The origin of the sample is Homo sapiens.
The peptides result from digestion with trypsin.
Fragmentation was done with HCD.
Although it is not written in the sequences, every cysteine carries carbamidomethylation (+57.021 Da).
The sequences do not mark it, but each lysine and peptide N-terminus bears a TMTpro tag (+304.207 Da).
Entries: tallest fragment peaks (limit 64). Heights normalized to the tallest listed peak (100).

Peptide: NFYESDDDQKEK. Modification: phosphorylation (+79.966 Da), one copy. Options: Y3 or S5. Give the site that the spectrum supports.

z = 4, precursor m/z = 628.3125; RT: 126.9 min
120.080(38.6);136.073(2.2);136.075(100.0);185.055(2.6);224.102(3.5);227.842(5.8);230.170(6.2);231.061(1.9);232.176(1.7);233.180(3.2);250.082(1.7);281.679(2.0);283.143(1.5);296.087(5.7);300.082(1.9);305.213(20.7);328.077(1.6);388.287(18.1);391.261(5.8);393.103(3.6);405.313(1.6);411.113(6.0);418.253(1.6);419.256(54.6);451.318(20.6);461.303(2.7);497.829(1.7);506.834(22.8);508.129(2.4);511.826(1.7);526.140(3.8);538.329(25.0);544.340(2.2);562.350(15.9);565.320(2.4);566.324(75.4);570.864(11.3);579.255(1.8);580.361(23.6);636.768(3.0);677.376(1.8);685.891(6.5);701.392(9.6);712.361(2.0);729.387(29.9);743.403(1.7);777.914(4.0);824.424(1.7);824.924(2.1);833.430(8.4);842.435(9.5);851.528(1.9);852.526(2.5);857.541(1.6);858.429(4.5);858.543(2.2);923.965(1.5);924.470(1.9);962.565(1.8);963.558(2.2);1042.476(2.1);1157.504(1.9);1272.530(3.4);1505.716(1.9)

The modification is placed on S5, which gives NFYES(+79.97)DDDQKEK. For b3+ at 729.387 and b4+ at 858.429, S5 gives a match and placement on Y3 gives none.

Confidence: 99%
Interpreted peaks: 451.318 y1+, 580.361 y2+, 506.834 y3++, 570.864 y4++, 685.891 y6++, 743.403 y7++, 419.256 b1+, 566.324 b2+, 729.387 b3+, 858.429 b4+, 562.350 y2-H2O+, 281.679 y2-H2O++, 497.829 y3-H2O++, 677.376 y6-NH3++, 777.914 y8-H3PO4++, 842.435 y9-H3PO4++, 923.965 y10-H3PO4++, 712.361 b3-NH3+, 1042.476 b6-H3PO4+, 1157.504 b7-H3PO4+, 1272.530 b8-H3PO4+, 391.261 a1+, 538.329 a2+, 701.392 a3+, 231.061 int. DD, 120.080 immonium F, 136.075 immonium Y, 305.213 cleaved tag, 924.470 y10-H3PO4++ iso1